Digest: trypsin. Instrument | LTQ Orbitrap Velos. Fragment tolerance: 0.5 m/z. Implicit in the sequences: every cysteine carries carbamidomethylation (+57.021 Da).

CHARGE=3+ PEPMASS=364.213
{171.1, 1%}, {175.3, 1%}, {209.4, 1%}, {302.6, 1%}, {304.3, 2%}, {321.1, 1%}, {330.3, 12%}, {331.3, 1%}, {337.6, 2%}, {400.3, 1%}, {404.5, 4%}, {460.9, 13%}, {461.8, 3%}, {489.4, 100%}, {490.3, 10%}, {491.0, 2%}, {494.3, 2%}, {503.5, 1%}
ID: IGIDLFKER
Confidence: very strong, 99%
Mods: none
Chemical formula: C50H83N13O14
Calculated monoisotopic mass: 1089.6182 Da
Bonds covered: 5 of 8
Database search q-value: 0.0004
Order taken from the database: D4-F6, E8-R9
Ion assignments: y8++ = 489.4; y7++ = 460.9; b6++ = 330.3; y6++ = 404.5; b5-H2O = 494.3; y2 = 304.3